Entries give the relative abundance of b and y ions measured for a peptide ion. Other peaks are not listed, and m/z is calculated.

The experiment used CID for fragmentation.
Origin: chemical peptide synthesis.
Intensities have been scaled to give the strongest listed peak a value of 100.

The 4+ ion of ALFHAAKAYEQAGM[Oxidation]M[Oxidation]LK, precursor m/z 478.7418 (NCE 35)
peak_mz=147.113 | h=1 | ion=y1
peak_mz=185.128 | h=13 | ion=b2
peak_mz=204.120 | h=1 | ion=y3^2+
peak_mz=235.132 | h=1 | ion=b4^2+
peak_mz=247.147 | h=1 | ion=b7^3+
peak_mz=260.197 | h=1 | ion=y2
peak_mz=270.826 | h=1 | ion=b8^3+
peak_mz=277.637 | h=3 | ion=y4^2+
peak_mz=306.148 | h=18 | ion=y5^2+
peak_mz=306.169 | h=18 | ion=b6^2+
peak_mz=325.180 | h=1 | ion=b9^3+
peak_mz=332.197 | h=2 | ion=b3
peak_mz=341.667 | h=23 | ion=y6^2+
peak_mz=368.194 | h=3 | ion=b10^3+
peak_mz=370.216 | h=1 | ion=b7^2+
peak_mz=405.696 | h=9 | ion=y7^2+
peak_mz=405.735 | h=9 | ion=b8^2+
peak_mz=407.232 | h=5 | ion=y3
peak_mz=410.880 | h=100 | ion=b11^3+
peak_mz=434.546 | h=76 | ion=y11^3+
peak_mz=434.559 | h=76 | ion=b12^3+
peak_mz=453.567 | h=15 | ion=b13^3+
peak_mz=469.256 | h=7 | ion=b4
peak_mz=470.217 | h=37 | ion=y8^2+
peak_mz=487.266 | h=1 | ion=b9^2+
peak_mz=502.578 | h=4 | ion=b14^3+
peak_mz=527.590 | h=1 | ion=y14^3+
peak_mz=540.293 | h=2 | ion=b5
peak_mz=551.590 | h=20 | ion=b15^3+
peak_mz=551.749 | h=20 | ion=y9^2+
peak_mz=551.788 | h=20 | ion=b10^2+
peak_mz=554.268 | h=13 | ion=y4
peak_mz=587.268 | h=3 | ion=y10^2+
peak_mz=589.285 | h=2 | ion=b16^3+
peak_mz=611.289 | h=86 | ion=y5
peak_mz=611.330 | h=86 | ion=b6
peak_mz=614.308 | h=7 | ion=y16^3+
peak_mz=615.817 | h=53 | ion=b11^2+
peak_mz=651.315 | h=15 | ion=y11^2+
peak_mz=651.336 | h=15 | ion=b12^2+
peak_mz=679.846 | h=2 | ion=b13^2+
peak_mz=682.326 | h=33 | ion=y6
peak_mz=722.352 | h=1 | ion=y13^2+
peak_mz=739.425 | h=1 | ion=b7
peak_mz=753.364 | h=1 | ion=b14^2+
peak_mz=810.385 | h=2 | ion=y7
peak_mz=810.462 | h=2 | ion=b8
peak_mz=826.882 | h=2 | ion=b15^2+
peak_mz=864.416 | h=1 | ion=y15^2+
peak_mz=883.424 | h=1 | ion=b16^2+
peak_mz=939.427 | h=1 | ion=y8
peak_mz=973.525 | h=1 | ion=b9
peak_mz=1102.491 | h=1 | ion=y9
peak_mz=1102.568 | h=1 | ion=b10

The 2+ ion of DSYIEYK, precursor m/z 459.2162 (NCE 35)
peak_mz=147.113 | h=2 | ion=y1
peak_mz=203.066 | h=28 | ion=b2
peak_mz=310.176 | h=20 | ion=y2
peak_mz=358.187 | h=11 | ion=y5^2+
peak_mz=366.130 | h=13 | ion=b3
peak_mz=401.703 | h=3 | ion=y6^2+
peak_mz=439.219 | h=37 | ion=y3
peak_mz=479.214 | h=8 | ion=b4
peak_mz=552.303 | h=74 | ion=y4
peak_mz=608.256 | h=8 | ion=b5
peak_mz=715.366 | h=100 | ion=y5
peak_mz=771.320 | h=4 | ion=b6
peak_mz=802.398 | h=1 | ion=y6

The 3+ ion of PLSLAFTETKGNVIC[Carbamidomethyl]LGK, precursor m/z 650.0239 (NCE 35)
peak_mz=204.134 | h=1 | ion=y2
peak_mz=211.144 | h=4 | ion=b2
peak_mz=239.128 | h=1 | ion=y4^2+
peak_mz=295.670 | h=1 | ion=y5^2+
peak_mz=298.176 | h=4 | ion=b3
peak_mz=317.218 | h=1 | ion=y3
peak_mz=345.204 | h=1 | ion=y6^2+
peak_mz=402.226 | h=1 | ion=y7^2+
peak_mz=411.260 | h=1 | ion=b4
peak_mz=477.249 | h=4 | ion=y4
peak_mz=482.297 | h=3 | ion=b5
peak_mz=494.784 | h=2 | ion=y9^2+
peak_mz=545.308 | h=11 | ion=y10^2+
peak_mz=573.314 | h=1 | ion=b11^2+
peak_mz=590.333 | h=6 | ion=y5
peak_mz=609.829 | h=3 | ion=y11^2+
peak_mz=629.366 | h=6 | ion=b6
peak_mz=630.335 | h=2 | ion=b12^2+
peak_mz=660.353 | h=3 | ion=y12^2+
peak_mz=679.869 | h=2 | ion=b13^2+
peak_mz=689.401 | h=2 | ion=y6
peak_mz=730.413 | h=2 | ion=b7
peak_mz=733.887 | h=18 | ion=y13^2+
peak_mz=736.411 | h=1 | ion=b14^2+
peak_mz=769.406 | h=22 | ion=y14^2+
peak_mz=803.444 | h=2 | ion=y7
peak_mz=816.427 | h=1 | ion=b15^2+
peak_mz=825.948 | h=11 | ion=y15^2+
peak_mz=859.456 | h=2 | ion=b8
peak_mz=860.466 | h=17 | ion=y8
peak_mz=869.464 | h=100 | ion=y16^2+
peak_mz=872.969 | h=1 | ion=b16^2+
peak_mz=901.479 | h=2 | ion=b17^2+
peak_mz=926.006 | h=16 | ion=y17^2+
peak_mz=960.504 | h=1 | ion=b9
peak_mz=988.561 | h=1 | ion=y9
peak_mz=1088.599 | h=1 | ion=b10
peak_mz=1089.609 | h=1 | ion=y10
peak_mz=1145.620 | h=1 | ion=b11
peak_mz=1218.651 | h=1 | ion=y11
peak_mz=1319.699 | h=1 | ion=y12
peak_mz=1358.731 | h=1 | ion=b13
peak_mz=1471.816 | h=1 | ion=b14
peak_mz=1650.888 | h=1 | ion=y15

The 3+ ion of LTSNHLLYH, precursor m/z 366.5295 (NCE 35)
peak_mz=156.077 | h=4 | ion=y1
peak_mz=215.139 | h=18 | ion=b2
peak_mz=273.158 | h=1 | ion=y4^2+
peak_mz=277.140 | h=2 | ion=b5^2+
peak_mz=302.171 | h=1 | ion=b3
peak_mz=319.140 | h=1 | ion=y2
peak_mz=333.682 | h=1 | ion=b6^2+
peak_mz=341.687 | h=2 | ion=y5^2+
peak_mz=390.224 | h=1 | ion=b7^2+
peak_mz=398.709 | h=3 | ion=y6^2+
peak_mz=432.224 | h=5 | ion=y3
peak_mz=442.225 | h=100 | ion=y7^2+
peak_mz=471.756 | h=1 | ion=b8^2+
peak_mz=492.749 | h=63 | ion=y8^2+
peak_mz=545.308 | h=2 | ion=y4
peak_mz=553.273 | h=1 | ion=b5
peak_mz=666.357 | h=1 | ion=b6
peak_mz=682.367 | h=1 | ion=y5
peak_mz=779.441 | h=1 | ion=b7
peak_mz=796.410 | h=1 | ion=y6

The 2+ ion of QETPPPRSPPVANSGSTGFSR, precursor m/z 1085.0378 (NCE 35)
peak_mz=359.156 | h=1 | ion=b3
peak_mz=409.219 | h=1 | ion=y3
peak_mz=466.241 | h=3 | ion=y4
peak_mz=544.280 | h=1 | ion=b10^2+
peak_mz=553.262 | h=1 | ion=b5
peak_mz=567.289 | h=3 | ion=y5
peak_mz=590.291 | h=1 | ion=y12^2+
peak_mz=650.314 | h=1 | ion=b6
peak_mz=654.321 | h=1 | ion=y6
peak_mz=682.334 | h=1 | ion=y14^2+
peak_mz=686.354 | h=1 | ion=b13^2+
peak_mz=711.342 | h=4 | ion=y7
peak_mz=758.381 | h=1 | ion=b15^2+
peak_mz=760.384 | h=1 | ion=y15^2+
peak_mz=798.374 | h=10 | ion=y8
peak_mz=806.416 | h=8 | ion=b7
peak_mz=808.911 | h=3 | ion=y16^2+
peak_mz=852.421 | h=1 | ion=b17^2+
peak_mz=857.437 | h=5 | ion=y17^2+
peak_mz=880.932 | h=3 | ion=b18^2+
peak_mz=893.448 | h=14 | ion=b8
peak_mz=905.963 | h=81 | ion=y18^2+
peak_mz=912.417 | h=5 | ion=y9
peak_mz=956.487 | h=100 | ion=y19^2+
peak_mz=983.454 | h=6 | ion=y10
peak_mz=990.500 | h=2 | ion=b9
peak_mz=997.982 | h=3 | ion=b20^2+
peak_mz=1087.553 | h=1 | ion=b10
peak_mz=1179.575 | h=4 | ion=y12
peak_mz=1186.621 | h=2 | ion=b11
peak_mz=1257.659 | h=4 | ion=b12
peak_mz=1276.628 | h=47 | ion=y13
peak_mz=1363.660 | h=25 | ion=y14
peak_mz=1371.702 | h=6 | ion=b13
peak_mz=1458.734 | h=2 | ion=b14
peak_mz=1515.755 | h=2 | ion=b15
peak_mz=1519.761 | h=1 | ion=y15
peak_mz=1602.787 | h=2 | ion=b16
peak_mz=1616.814 | h=1 | ion=y16
peak_mz=1703.835 | h=1 | ion=b17
peak_mz=1713.867 | h=1 | ion=y17
peak_mz=1760.856 | h=1 | ion=b18
peak_mz=1994.957 | h=4 | ion=b20

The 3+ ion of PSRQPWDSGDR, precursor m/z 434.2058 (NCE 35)
peak_mz=171.100 | h=2 | ion=b3^2+
peak_mz=175.119 | h=28 | ion=y1
peak_mz=185.092 | h=4 | ion=b2
peak_mz=217.603 | h=3 | ion=y4^2+
peak_mz=235.130 | h=7 | ion=b4^2+
peak_mz=275.117 | h=4 | ion=y5^2+
peak_mz=283.656 | h=16 | ion=b5^2+
peak_mz=290.146 | h=2 | ion=y2
peak_mz=341.193 | h=8 | ion=b3
peak_mz=347.167 | h=15 | ion=y3
peak_mz=368.156 | h=11 | ion=y6^2+
peak_mz=376.696 | h=42 | ion=b6^2+
peak_mz=416.683 | h=33 | ion=y7^2+
peak_mz=434.199 | h=1 | ion=y4
peak_mz=434.209 | h=1 | ion=b7^2+
peak_mz=469.252 | h=22 | ion=b4
peak_mz=477.725 | h=4 | ion=b8^2+
peak_mz=506.236 | h=5 | ion=b9^2+
peak_mz=549.226 | h=86 | ion=y5
peak_mz=558.763 | h=25 | ion=y9^2+
peak_mz=563.749 | h=31 | ion=b10^2+
peak_mz=566.305 | h=3 | ion=b5
peak_mz=602.279 | h=100 | ion=y10^2+
peak_mz=735.306 | h=7 | ion=y6
peak_mz=752.384 | h=4 | ion=b6
peak_mz=832.358 | h=2 | ion=y7
peak_mz=867.411 | h=1 | ion=b7
peak_mz=960.417 | h=1 | ion=y8
peak_mz=1011.464 | h=1 | ion=b9
peak_mz=1126.491 | h=1 | ion=b10

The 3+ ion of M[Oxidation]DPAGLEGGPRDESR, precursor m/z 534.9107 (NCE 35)
peak_mz=175.119 | h=1 | ion=y1
peak_mz=196.100 | h=1 | ion=y3^2+
peak_mz=262.151 | h=2 | ion=y2
peak_mz=263.070 | h=8 | ion=b2
peak_mz=360.122 | h=1 | ion=b3
peak_mz=380.191 | h=1 | ion=y6^2+
peak_mz=391.194 | h=1 | ion=y3
peak_mz=408.702 | h=1 | ion=y7^2+
peak_mz=431.159 | h=1 | ion=b4
peak_mz=437.212 | h=3 | ion=y8^2+
peak_mz=488.181 | h=1 | ion=b5
peak_mz=501.734 | h=4 | ion=y9^2+
peak_mz=506.221 | h=1 | ion=y4
peak_mz=558.276 | h=2 | ion=y10^2+
peak_mz=586.786 | h=6 | ion=y11^2+
peak_mz=601.265 | h=1 | ion=b6
peak_mz=606.769 | h=1 | ion=b12^2+
peak_mz=622.305 | h=5 | ion=y12^2+
peak_mz=662.322 | h=1 | ion=y5
peak_mz=670.831 | h=100 | ion=y13^2+
peak_mz=671.291 | h=100 | ion=b13^2+
peak_mz=714.807 | h=1 | ion=b14^2+
peak_mz=728.345 | h=5 | ion=y14^2+
peak_mz=730.308 | h=1 | ion=b7
peak_mz=759.374 | h=1 | ion=y6
peak_mz=787.329 | h=1 | ion=b8
peak_mz=816.396 | h=1 | ion=y7
peak_mz=844.351 | h=1 | ion=b9
peak_mz=873.417 | h=1 | ion=y8
peak_mz=941.403 | h=1 | ion=b10